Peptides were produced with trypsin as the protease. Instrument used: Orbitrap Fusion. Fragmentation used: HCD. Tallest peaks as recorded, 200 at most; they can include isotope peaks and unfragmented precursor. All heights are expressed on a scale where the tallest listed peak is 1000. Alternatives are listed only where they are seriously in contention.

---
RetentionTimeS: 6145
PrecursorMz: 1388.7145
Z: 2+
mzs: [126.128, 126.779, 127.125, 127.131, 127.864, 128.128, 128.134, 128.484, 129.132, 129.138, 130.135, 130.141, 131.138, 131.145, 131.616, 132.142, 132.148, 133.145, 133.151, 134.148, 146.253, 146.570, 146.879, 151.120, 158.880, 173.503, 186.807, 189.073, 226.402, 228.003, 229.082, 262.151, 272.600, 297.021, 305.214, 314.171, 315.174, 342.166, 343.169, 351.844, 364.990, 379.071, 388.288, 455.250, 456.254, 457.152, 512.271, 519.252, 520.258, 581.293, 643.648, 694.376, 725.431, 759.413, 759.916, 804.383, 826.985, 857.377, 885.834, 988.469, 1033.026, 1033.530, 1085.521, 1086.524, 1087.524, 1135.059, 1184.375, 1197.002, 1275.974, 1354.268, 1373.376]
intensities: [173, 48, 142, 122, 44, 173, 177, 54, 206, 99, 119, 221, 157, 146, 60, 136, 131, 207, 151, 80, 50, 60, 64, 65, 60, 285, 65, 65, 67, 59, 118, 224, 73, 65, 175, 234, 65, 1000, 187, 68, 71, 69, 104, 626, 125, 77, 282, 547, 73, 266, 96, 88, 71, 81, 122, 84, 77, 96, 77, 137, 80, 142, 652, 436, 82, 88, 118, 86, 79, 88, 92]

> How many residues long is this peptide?
Number of residues: 23.

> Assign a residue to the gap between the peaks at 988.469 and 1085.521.
The observed gap, 97.052, agrees with the residue mass of proline (P), 97.053.

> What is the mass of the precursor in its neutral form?
A neutral mass of 2775.414 Da follows from (m/z − 1.00728) × 2.

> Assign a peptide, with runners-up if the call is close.
[+42.0106]-ADLLGSILSSMEK[+304.2071]PPSLGDQESR (high, 99%)

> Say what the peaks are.
126.128 reporter ion, 127.125 reporter ion, 127.131 reporter ion, 128.128 reporter ion, 128.134 reporter ion, 129.132 reporter ion, 129.138 reporter ion, 130.135 reporter ion, 130.141 reporter ion, 131.138 reporter ion, 131.145 reporter ion, 132.142 reporter ion, 132.148 reporter ion, 133.145 reporter ion, 133.151 reporter ion, 134.148 reporter ion, 229.082 b2, 262.151 y2, 305.214 intact tag, 314.171 a3, 315.174 a3+i, 342.166 b3, 343.169 b3+i, 455.250 b4, 456.254 b4+i, 512.271 b5, 519.252 y4, 520.258 y4+i, 581.293 b6-18, 694.376 b7-18, 759.413 y11(2+), 759.916 y11(2+)+i, 804.383 y7, 988.469 y9, 1033.026 y16(2+), 1033.530 y16(2+)+i, 1085.521 y10, 1086.524 y10+i, 1087.524 y10+2i

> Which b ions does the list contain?
b2, b3, b4 and b5.